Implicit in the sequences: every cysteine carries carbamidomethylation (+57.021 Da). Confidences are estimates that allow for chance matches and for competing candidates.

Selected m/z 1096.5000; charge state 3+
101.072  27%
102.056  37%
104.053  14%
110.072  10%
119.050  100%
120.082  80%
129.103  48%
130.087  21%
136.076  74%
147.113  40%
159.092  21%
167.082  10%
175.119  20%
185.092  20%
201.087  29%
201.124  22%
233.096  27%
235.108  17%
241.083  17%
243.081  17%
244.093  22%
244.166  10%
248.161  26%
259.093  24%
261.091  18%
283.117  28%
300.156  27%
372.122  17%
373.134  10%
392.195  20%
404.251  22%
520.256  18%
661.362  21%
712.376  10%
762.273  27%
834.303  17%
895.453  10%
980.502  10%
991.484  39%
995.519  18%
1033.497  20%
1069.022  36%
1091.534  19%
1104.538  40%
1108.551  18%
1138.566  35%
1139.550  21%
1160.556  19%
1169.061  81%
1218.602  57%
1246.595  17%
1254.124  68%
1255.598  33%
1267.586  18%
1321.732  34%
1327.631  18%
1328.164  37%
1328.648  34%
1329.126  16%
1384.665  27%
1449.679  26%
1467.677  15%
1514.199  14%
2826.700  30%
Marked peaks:
147.113,y1
392.195,y3
520.256,y4
1033.497,y17^2
1069.022,y18^2
1104.538,y19^2
1169.061,y20^2
1218.602,y21^2
1254.124,y22^2
1327.631,y23^2
1449.679,y25^2
1514.199,y26^2
261.091,b2
129.103,y1-18
130.087,y1-17
1160.556,y20-17^2
243.081,b2-18
372.122,b3-18
834.303,b7-18
102.056,a1
233.096,a2
201.087,internal EA
241.083,internal EE-18
244.093,internal QD
259.093,internal EE
300.156,internal AVE
373.134,internal QDE
101.072,immonium Q
104.053,immonium M
120.082,immonium F
136.076,immonium Y
Proposed peptide: EMEEN(+0.98)FAVEAANYQDTIGRLQDEIQNMK (0.50); or EMEENFAVEAANYQDTIGRLQDEIQNMK selected as M+1 (0.40)
The extra dalton could be deamidation or an isotope peak.
Measured neutral mass: 3286.478 Da

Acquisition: The analysed material came from Homo sapiens. Experimental condition: material: cells; extract: HLA class I bound peptides (immunoprecipitation); fraction: SCX fraction 2. Fragmentation: HCD.